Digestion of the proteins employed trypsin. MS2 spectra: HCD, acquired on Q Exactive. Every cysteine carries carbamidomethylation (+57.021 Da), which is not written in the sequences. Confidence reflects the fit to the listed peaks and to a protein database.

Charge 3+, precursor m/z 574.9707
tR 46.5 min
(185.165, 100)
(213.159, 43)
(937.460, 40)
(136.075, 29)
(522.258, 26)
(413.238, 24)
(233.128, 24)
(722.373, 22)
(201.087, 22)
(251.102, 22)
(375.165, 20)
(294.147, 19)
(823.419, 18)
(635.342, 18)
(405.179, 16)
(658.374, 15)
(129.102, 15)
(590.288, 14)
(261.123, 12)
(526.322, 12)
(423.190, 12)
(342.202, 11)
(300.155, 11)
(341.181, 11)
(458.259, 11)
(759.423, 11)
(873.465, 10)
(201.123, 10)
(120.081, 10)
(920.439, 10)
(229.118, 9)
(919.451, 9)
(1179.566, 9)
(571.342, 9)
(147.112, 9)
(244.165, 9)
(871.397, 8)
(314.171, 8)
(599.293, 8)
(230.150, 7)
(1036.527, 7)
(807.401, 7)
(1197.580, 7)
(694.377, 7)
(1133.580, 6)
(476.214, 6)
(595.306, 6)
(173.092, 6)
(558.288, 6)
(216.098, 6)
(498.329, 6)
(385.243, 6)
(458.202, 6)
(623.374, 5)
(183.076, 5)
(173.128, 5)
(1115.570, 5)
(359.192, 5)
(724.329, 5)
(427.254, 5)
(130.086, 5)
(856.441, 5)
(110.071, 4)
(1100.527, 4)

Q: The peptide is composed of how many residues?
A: 15 residues in total.

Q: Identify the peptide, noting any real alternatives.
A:
#1 LVEALPYNTSLVEM[Oxidation]K [99%]

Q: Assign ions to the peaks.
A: y1-H2O+ at 129.10, y1-NH3+ at 130.09, immonium Y at 136.08, y1+ at 147.11, int(EA-CO) at 173.09, int(SL-CO) at 173.13, int(EA-H2O) at 183.08, a2+ at 185.17, int(EA) at 201.09, int(SL) at 201.12, b2+ at 213.16, int(NT) at 216.10, int(VE) at 229.12, y2-CH4SO+ at 230.15, int(PY-CO) at 233.13, int(PY) at 261.12, y2+ at 294.15, int(VEA) at 300.16, int(EAL) at 314.17, b3+ at 342.20, y3-CH4SO+ at 359.19, int(PYN) at 375.17, a4+ at 385.24, y3-H2O+ at 405.18, b4+ at 413.24, y3+ at 423.19, y4-CH4SO+ at 458.26, int(PYNT) at 476.21, a5+ at 498.33, y4+ at 522.26, b5+ at 526.32, y5-CH4SO+ at 571.34, y10-H2O++ at 590.29, y10++ at 599.29, b6+ at 623.37, y5+ at 635.34, y6-CH4SO+ at 658.37, y6+ at 722.37, y7-CH4SO+ at 759.42, y7+ at 823.42, y8-CH4SO+ at 873.47, y8-H2O+ at 919.45, y8-NH3+ at 920.44, y8+ at 937.46, y9-CH4SO+ at 1036.53, y9+ at 1100.53, y10-CH4SO+ at 1133.58, y10-H2O+ at 1179.57, y10+ at 1197.58

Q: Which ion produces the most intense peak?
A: Ion a2+ is the peak at m/z 185.165: the first 2 residues (LV), charge 1+, minus CO.